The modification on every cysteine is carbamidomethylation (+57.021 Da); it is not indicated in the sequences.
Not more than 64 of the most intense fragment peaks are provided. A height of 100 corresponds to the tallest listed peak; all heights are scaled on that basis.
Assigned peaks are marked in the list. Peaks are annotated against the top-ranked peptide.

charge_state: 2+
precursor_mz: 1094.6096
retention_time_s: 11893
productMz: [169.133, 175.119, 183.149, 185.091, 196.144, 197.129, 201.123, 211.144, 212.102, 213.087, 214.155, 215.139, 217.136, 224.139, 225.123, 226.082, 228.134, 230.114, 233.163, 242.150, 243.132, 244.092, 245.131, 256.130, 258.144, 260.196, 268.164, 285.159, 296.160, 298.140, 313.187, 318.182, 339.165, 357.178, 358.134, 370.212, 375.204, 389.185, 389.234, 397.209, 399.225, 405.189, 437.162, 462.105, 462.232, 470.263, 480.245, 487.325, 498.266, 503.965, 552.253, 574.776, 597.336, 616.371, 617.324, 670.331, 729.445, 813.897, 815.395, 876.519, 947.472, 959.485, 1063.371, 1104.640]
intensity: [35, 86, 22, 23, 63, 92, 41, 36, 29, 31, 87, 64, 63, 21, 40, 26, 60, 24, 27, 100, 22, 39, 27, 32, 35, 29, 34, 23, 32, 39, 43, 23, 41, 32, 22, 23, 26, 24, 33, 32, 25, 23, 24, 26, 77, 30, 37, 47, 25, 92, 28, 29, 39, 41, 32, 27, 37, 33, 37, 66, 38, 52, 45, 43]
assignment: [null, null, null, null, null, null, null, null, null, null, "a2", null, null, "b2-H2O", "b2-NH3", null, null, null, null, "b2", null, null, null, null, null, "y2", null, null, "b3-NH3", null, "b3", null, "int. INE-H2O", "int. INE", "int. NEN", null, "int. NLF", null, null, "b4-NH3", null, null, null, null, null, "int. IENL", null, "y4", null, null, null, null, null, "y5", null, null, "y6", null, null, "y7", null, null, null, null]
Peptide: QLATTITINENLFIENLLK
P(correct): 90%
Alternatives: none close
Intensity explained: 29%; Bond coverage: 7 of 18; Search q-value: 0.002; Measured neutral mass: 2187.205 Da

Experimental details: Origin (species): Schistosoma mansoni. Sample conditions: material: male head; time: adult, 45 days after mouse infection; sex: male. The protease used was trypsin.